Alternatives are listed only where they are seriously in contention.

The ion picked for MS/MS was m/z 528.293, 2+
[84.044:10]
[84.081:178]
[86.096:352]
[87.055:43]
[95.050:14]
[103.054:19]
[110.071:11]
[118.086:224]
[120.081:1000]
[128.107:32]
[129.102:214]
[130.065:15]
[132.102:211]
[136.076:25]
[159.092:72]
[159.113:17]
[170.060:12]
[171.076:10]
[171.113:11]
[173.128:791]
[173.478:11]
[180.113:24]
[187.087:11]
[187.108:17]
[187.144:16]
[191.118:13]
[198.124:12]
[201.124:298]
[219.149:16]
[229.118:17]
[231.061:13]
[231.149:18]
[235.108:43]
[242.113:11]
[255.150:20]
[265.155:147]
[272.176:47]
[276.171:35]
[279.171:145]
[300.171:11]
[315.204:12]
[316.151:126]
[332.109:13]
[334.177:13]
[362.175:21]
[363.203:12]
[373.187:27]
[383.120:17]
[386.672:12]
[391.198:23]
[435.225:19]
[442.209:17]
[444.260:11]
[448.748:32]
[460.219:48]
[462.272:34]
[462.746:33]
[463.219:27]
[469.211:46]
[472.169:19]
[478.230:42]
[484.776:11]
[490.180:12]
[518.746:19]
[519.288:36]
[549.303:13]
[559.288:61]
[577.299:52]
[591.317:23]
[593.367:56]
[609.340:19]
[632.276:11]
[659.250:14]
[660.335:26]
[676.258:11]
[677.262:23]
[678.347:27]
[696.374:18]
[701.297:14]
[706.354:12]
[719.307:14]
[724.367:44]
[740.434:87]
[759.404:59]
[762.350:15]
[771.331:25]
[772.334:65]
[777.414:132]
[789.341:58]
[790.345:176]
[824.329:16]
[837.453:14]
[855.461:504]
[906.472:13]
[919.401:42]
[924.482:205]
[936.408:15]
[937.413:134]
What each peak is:
ion	m/z
y(1)	132.102
y(2)	279.171
y(5)	593.367
y(6)	740.434
y(7)	855.461
y(8)++	484.776
b(2)	201.124
b(3)	316.151
b(4)	463.219
b(5)	591.317
b(6)	678.347
b(7)	777.414
b(8)	924.482
b(8)++	462.746
y(7)-H2O	837.453
b(6)-H2O	660.335
b(7)-H2O	759.404
b(8)-H2O	906.472
a(2)	173.128
a(4)	435.225
parent-H2O++	519.288
internal SV-CO	159.113
internal SV	187.108
internal LD	229.118
internal FK	276.171
internal KSV	315.204
internal SVF	334.177
internal FKS	363.203
internal DFK	391.198
internal FKSV	462.272
internal DFKS	478.230
imm K-NH3	84.081
imm L/I	86.096
imm F	120.081
Candidate: SLDFKSVFL
How sure: 99%
Chemical formula: C51H78N10O14; Monoisotopic mass: 1054.5699 Da; Explained intensity: 67%; Bond coverage: 8 of 8; Source protein: Meiosis-specific with OB domain-containing protein (MEIOB, Q8N635); Location: 366-374; Species: Homo sapiens; Precursor neutral mass: 1054.571 Da

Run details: Material from Homo sapiens was analysed. Recorded for this sample: run type: fraction series; strain: SK-N-MC expressing HLA-A*02:01; material: cells; health: Ewing sarcoma; treatment: interferon gamma; dose: 100 IU/mL; time: 24 h; extract: HLA class I peptides (bb7.2 immunoprecipitation); fraction: 5. No protease step here; the peptides were measured undigested. Acquisition details: instrument Orbitrap Fusion, fragmentation HCD.